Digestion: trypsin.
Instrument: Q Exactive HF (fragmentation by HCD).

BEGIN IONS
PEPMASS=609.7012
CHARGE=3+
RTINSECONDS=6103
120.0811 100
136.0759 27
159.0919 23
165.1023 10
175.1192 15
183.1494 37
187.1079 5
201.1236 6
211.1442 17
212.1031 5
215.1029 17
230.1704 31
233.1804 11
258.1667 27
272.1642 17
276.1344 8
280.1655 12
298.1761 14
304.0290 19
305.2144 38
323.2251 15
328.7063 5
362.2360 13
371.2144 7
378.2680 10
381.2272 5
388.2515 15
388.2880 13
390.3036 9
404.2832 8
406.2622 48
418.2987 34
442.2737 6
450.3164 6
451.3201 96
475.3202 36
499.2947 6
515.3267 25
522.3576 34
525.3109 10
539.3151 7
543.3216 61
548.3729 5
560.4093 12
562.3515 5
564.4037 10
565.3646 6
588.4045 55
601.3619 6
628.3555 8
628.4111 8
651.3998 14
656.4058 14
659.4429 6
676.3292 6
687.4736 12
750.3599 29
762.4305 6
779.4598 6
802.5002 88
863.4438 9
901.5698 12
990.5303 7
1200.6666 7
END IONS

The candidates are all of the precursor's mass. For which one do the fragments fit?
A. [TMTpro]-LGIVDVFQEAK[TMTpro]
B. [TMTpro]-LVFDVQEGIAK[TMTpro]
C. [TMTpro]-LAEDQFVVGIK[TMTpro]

Answer: A
How many b and y ions match? 10 for A, 4 for B and 3 for C.

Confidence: 0.99
Fragment ions: 451.3201 is y1, 522.3576 is y2, 651.3998 is y3, 779.4598 is y4, 418.2987 is b1, 475.3202 is b2, 588.4045 is b3, 687.4736 is b4, 802.5002 is b5, 901.5698 is b6, 762.4305 is y4-NH3, 381.2272 is y4-H2O 2+, 390.3036 is a1, 560.4093 is a3, 187.1079 is int(VD-CO), 215.1029 is int(VD), 276.1344 is int(FQ), 120.0811 is Imm-F, 305.2144 is cleaved tag